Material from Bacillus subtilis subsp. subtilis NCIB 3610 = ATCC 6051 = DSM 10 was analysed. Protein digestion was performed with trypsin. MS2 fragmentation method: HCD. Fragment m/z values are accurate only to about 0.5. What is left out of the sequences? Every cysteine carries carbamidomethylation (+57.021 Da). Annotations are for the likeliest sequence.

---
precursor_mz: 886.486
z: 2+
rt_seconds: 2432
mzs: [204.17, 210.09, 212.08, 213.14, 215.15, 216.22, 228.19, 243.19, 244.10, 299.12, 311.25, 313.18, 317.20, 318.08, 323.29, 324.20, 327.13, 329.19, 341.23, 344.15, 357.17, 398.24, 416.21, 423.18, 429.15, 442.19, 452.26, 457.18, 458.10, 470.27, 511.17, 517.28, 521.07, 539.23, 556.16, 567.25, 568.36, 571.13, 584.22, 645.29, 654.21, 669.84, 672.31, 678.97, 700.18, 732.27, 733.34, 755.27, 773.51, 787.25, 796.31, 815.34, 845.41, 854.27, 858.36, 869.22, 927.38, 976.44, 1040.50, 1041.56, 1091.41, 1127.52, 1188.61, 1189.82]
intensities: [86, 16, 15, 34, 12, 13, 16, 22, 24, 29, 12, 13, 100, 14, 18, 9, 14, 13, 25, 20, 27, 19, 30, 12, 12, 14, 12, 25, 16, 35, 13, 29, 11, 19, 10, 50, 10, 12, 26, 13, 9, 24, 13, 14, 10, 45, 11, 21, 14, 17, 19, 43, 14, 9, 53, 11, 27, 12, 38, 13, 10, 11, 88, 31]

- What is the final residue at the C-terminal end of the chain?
  Lysine [K].

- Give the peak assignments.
  204.17 -> y2; 317.20 -> y3; 416.21 -> y4; 517.28 -> y5; 645.29 -> y6; 732.27 -> y7; 845.41 -> y8; 423.18 -> y8^2+; 976.44 -> y9; 1091.41 -> y10; 1188.61 -> y11; 228.19 -> b2; 341.23 -> b3; 470.27 -> b4; 584.22 -> b5; 796.31 -> b7; 927.38 -> b8; 1040.50 -> b9; 1127.52 -> b10; 678.97 -> b12^2+; 299.12 -> y3-H2O; 398.24 -> y4-H2O; 210.09 -> b2-H2O; 323.29 -> b3-H2O; 452.26 -> b4-H2O; 567.25 -> b5-NH3; 313.18 -> a3; 442.19 -> a4; 568.36 -> b5-NH3 13C; 733.34 -> y7 13C; 1041.56 -> b9 13C

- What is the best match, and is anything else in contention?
  KVLENPDMISQTVLGK
Reliability: 99%

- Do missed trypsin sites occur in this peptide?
  Cleavage did not occur after K1; the total is 1.